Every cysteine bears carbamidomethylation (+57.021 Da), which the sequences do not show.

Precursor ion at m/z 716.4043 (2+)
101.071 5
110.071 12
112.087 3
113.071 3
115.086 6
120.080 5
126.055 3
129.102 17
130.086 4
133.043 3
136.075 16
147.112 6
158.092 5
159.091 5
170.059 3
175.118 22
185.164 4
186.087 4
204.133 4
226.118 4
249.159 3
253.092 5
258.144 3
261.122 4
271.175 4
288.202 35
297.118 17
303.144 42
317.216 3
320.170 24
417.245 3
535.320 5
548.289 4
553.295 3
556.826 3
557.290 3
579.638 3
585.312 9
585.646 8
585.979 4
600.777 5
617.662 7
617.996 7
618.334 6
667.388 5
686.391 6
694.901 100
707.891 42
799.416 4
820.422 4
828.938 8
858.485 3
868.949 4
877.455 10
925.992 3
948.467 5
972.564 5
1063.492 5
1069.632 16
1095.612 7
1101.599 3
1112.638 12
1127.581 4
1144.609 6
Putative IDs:
#1 YRPGTVALR[+0.9840]EIR [low, 40%]
#2 something else [low, 60%]
Assigned peaks: 303.144 b2-17; 707.891 p-17^2; 288.202 y2; 320.170 b2; 175.118 y1; 136.075 immonium Y; 1112.638 y10; 1095.612 y10-17; 1144.609 b10; 158.092 y1-17; 271.175 y2-17; 1127.581 b10-17; 556.826 y10^2; 112.087 immonium R-17; 858.485 b8; 417.245 y3; 258.144 int GTV

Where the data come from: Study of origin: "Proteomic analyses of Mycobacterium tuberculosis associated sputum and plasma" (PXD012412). Species in the dataset: Mycobacterium tuberculosis and Homo sapiens. The sample: extract: FASP tryptic digest. Digestion: trypsin. Which instrument and fragmentation? Q Exactive and HCD.